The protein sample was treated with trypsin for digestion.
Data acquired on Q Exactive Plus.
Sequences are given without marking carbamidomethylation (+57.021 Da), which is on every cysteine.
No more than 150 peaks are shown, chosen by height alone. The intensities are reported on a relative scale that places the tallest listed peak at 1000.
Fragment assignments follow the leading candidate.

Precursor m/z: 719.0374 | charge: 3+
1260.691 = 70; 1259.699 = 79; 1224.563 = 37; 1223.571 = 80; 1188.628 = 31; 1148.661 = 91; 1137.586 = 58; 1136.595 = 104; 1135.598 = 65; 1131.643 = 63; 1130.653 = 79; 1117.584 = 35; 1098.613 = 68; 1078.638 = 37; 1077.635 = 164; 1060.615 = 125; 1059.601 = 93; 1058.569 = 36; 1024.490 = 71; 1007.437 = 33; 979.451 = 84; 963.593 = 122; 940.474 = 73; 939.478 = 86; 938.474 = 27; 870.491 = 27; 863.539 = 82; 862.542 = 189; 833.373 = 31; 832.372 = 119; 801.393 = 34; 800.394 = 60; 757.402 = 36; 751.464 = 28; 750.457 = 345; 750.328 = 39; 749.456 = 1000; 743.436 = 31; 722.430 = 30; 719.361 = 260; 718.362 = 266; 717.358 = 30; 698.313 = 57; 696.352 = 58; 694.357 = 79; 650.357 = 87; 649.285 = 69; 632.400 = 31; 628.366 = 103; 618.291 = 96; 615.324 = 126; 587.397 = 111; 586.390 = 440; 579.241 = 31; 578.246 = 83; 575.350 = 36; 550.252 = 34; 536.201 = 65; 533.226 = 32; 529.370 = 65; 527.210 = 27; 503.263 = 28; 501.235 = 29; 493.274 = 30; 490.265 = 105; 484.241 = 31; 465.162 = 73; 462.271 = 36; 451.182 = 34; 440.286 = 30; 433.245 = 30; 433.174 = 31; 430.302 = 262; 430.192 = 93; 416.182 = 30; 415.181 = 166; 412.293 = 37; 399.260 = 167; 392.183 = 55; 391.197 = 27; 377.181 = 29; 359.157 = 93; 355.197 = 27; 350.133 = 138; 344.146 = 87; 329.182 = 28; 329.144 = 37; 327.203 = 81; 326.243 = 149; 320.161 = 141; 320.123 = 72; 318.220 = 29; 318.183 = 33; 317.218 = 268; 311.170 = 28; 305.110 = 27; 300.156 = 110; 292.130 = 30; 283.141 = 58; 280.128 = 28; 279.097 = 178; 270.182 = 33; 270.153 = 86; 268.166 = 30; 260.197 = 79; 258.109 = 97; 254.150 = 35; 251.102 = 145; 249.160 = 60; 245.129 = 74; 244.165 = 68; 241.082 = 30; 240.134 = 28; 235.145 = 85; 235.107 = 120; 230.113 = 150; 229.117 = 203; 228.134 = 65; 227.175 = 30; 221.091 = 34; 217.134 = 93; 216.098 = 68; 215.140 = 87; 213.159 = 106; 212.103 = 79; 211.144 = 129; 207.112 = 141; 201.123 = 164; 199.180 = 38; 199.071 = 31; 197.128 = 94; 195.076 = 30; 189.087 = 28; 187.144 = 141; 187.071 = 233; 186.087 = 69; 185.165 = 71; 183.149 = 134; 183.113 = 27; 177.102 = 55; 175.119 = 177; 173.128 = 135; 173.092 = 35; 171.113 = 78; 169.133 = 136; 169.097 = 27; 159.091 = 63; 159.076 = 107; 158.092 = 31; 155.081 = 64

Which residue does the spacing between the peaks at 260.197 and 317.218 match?
The gap comes to 57.021. The residue that fits is glycine (G), residue mass 57.021.

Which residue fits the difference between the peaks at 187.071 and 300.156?
The difference is 113.085, which corresponds to leucine or isoleucine (L/I), residue mass 113.084.

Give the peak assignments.
mz,ion
260.197,y2 +IK
317.218,y3 +G
430.302,y4 +L
529.370,y5 +V
586.390,y6 +G
749.456,y7 +Y
862.542,y8 +I
963.593,y9 +T
1077.635,y10 +N
1148.661,y11 +A
187.071,b2 +AD
300.156,b3 +I
415.181,b4 +D
578.246,b5 +Y
649.285,b6 +A
750.328,b7 +T
1007.437,b9 +QE
412.293,y4-H2O
1060.615,y10-NH3
1130.653,y11-H2O
1131.643,y11-NH3
1259.699,y12-H2O
159.076,a2
550.252,a5
270.182,int GVL
311.170,int NTI-H2O
320.161,int YGV
327.203,int GVLG
329.144,int QEA
329.182,int NTI
344.146,int DID
350.133,int DYA
359.157,int TQE
392.183,int IDY
430.192,int ATQE
433.245,int IYGV
451.182,int DYAT
318.220,y3 isotope
416.182,b4 isotope
587.397,y6 isotope
750.457,y7 isotope
751.464,y7 2nd isotope
863.539,y8 isotope
1078.638,y10 isotope

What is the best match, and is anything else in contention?
ADIDYATQEANTIYGVLGIK
Match confidence: very strong